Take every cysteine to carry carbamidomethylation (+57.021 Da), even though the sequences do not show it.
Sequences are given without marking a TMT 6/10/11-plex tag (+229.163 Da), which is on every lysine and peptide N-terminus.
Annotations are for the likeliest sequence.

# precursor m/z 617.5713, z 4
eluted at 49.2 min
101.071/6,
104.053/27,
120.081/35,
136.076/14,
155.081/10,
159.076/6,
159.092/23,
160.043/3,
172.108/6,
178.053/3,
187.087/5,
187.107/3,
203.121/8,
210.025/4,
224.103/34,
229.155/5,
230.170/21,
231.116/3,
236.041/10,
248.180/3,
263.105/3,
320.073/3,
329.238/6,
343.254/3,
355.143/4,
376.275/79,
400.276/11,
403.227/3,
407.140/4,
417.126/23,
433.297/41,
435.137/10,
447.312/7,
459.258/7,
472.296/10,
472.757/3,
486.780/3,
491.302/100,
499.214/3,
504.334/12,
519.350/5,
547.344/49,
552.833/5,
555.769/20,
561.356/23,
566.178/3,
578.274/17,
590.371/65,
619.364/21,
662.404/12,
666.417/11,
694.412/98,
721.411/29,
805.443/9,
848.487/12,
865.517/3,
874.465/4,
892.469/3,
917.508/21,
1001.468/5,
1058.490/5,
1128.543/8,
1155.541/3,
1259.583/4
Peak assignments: {"imm M": 104.053, "imm F": 120.081, "imm Y": 136.076, "imm W": 159.092, "cleaved tag": 230.170, "b1": 343.254, "y1": 376.275, "y2": 433.297, "b2": 472.296, "y3": 504.334, "y4": 561.356, "b3": 619.364, "y5": 662.404, "b4": 805.443, "b5-H2O": 874.465, "b5": 892.469}
Possible identities:
- LEFWSSGSTTM[Oxidation]YGLTGAGK [near certain]
Calculated monoisotopic mass: 2466.2507 Da
Mass error: +2.2 ppm
Explained intensity: 34%
Backbone bonds with an ion: 10 of 18
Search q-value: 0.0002
Taxon: Oceanidesulfovibrio marinus
Observed mass: 2466.256 Da

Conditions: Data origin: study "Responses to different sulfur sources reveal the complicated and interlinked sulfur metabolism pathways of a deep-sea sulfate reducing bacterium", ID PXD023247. The sample material stems from Oceanidesulfovibrio marinus. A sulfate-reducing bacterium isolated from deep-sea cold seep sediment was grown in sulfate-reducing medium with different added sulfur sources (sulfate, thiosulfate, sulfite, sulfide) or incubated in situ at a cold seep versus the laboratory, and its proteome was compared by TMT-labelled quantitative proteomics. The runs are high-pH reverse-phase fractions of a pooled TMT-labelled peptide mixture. Sample details: run type: fraction series; strain: CS1; material: cells. Proteolysis: trypsin. Acquisition details: instrument Q Exactive Plus, fragmentation HCD.